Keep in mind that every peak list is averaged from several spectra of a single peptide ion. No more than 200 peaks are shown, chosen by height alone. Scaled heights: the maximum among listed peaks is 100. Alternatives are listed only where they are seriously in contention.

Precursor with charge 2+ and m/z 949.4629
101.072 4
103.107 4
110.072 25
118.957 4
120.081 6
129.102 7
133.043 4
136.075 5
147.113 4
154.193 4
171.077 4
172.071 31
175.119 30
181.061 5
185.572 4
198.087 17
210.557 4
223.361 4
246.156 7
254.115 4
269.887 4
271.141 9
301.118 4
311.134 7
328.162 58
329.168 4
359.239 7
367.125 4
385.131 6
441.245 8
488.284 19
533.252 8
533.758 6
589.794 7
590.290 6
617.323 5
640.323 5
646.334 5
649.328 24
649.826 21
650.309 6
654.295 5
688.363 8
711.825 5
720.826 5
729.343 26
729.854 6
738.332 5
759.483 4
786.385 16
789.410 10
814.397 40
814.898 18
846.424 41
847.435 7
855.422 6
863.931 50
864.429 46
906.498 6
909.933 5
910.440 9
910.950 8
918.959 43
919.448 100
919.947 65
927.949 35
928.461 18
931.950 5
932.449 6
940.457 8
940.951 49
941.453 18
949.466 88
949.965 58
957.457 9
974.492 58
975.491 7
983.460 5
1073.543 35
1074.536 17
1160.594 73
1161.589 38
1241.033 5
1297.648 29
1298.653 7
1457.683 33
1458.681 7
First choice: (+43.01)-QVGLC(+57.02)HSVQGTAEELAR, near certain
Modified residues: carbamylation on the N-terminus and carbamidomethylation on C5
Elemental formula: C77H128N26O28S
Monoisotopic mass: 1896.9112 Da
Matched intensity: 67%
Bond coverage: 15 of 16
Protein: Alpha-galactosidase (melA, P06720)
Position in protein: 169-185
Order not fixed by the main ion series: S7-V8
Assignments:
175.119 → y1 +R
246.156 → y2 +A
359.239 → y3 +L
488.284 → y4 +E
617.323 → y5 +E
688.363 → y6 +A
789.410 → y7 +T
846.424 → y8 +G
974.492 → y9 +Q
1160.594 → y11 +SV
1297.648 → y12 +H
649.328 → y12^2+
1457.683 → y13 +C(+57.02)
729.343 → y13^2+
814.397 → y15^2+ +GL
863.931 → y16^2+ +V
172.071 → b1 +(+43.01)-Q
271.141 → b2 +V
328.162 → b3 +G
441.245 → b4 +L
738.332 → b6 +C(+57.02)H
957.457 → y9-17
640.323 → y12-18^2+
720.826 → y13-17^2+
855.422 → y16-17^2+
254.115 → b2-17
311.134 → b3-17
940.457 → prec-18^2+
940.951 → prec-17^2+
949.466 → prec^2+
385.131 → internal-C(+57.02)HS
101.072 → imm. Q
110.072 → imm. H
133.043 → imm. C(cam)
329.168 → b3 isotope
649.826 → y12^2+ isotope
729.854 → y13^2+ isotope
814.898 → y15^2+ isotope
847.435 → y8 isotope
864.429 → y16^2+ isotope
941.453 → prec-17^2+ isotope
949.965 → prec^2+ isotope
975.491 → y9 isotope
1161.589 → y11 isotope
1298.653 → y12 isotope
1458.681 → y13 isotope

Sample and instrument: Species: Escherichia coli. Dissociation method: HCD.